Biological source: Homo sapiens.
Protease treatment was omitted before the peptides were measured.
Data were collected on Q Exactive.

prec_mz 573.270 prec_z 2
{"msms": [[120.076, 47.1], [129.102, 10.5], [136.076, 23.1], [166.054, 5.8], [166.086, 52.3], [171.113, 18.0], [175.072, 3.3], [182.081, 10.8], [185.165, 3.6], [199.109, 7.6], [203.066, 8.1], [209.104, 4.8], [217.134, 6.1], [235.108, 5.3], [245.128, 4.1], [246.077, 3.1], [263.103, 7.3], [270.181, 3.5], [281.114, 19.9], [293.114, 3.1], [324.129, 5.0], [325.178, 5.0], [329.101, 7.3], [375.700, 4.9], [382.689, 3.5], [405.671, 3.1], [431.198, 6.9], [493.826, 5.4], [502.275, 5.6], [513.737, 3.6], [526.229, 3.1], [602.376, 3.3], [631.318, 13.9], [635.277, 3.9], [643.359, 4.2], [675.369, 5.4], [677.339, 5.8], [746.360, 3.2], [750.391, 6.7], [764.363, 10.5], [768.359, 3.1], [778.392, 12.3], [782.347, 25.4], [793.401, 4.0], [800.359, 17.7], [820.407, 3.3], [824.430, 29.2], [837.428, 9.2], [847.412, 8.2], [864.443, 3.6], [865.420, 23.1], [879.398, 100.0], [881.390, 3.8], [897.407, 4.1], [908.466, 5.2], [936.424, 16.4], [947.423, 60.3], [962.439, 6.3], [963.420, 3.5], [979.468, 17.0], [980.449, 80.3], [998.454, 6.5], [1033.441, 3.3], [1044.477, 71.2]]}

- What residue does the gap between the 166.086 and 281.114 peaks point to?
  A residue mass of 115.027, that of aspartate (D), matches the observed gap of 115.028.

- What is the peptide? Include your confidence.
  TPFREFSDF - near certain, 99%

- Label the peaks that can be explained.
  166.086 → y1
281.114 → y2
800.359 → y6
947.423 → y7
1044.477 → y8
199.109 → b2
502.275 → b4
631.318 → b5
778.392 → b6
865.420 → b7
980.449 → b8
263.103 → y2-H2O
782.347 → y6-H2O
513.737 → y8-H2O²⁺
847.412 → b7-H2O
962.439 → b8-H2O
963.420 → b8-NH3
171.113 → a2
750.391 → a6
837.428 → a7
175.072 → internal SD-CO
203.066 → internal SD
217.134 → internal PF-CO
235.108 → internal FS
245.128 → internal PF
677.339 → internal PFREF

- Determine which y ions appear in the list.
  y1, y2, y6, y7 and y8.